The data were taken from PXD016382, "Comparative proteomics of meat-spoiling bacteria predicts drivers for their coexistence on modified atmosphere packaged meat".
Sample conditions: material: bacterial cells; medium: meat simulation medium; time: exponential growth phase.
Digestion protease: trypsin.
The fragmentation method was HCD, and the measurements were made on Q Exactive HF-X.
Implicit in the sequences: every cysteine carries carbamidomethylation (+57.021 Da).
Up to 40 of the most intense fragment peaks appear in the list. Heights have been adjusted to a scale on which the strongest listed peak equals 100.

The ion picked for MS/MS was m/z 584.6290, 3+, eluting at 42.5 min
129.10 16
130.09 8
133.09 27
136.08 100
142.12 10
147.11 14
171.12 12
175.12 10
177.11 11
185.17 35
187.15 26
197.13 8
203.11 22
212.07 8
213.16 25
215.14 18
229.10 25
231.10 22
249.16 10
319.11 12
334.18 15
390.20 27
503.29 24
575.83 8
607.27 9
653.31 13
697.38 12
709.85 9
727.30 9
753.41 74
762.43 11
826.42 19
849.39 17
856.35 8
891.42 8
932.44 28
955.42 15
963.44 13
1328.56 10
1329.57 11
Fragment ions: 147.11 [y1], 607.27 [y4], 932.44 [y7], 653.31 [y11++], 709.85 [y12++], 171.12 [b2], 334.18 [b3], 129.10 [y1-H2O], 130.09 [y1-NH3], 136.08 [imm(Y)]
Top candidate: IGYLGTNTPIDHCYK (confidence 0.90)
Modified residues: only the fixed ones; Molecular formula: C78H118N20O24S; Calculated mass: 1750.8349 Da; Mass error: +17.3 ppm; Intensity explained: 29%; Bond coverage: 6 of 14; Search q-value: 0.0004; From protein: Anaerobic ribonucleoside-triphosphate reductase (nrdD, A0AAW9K2U6)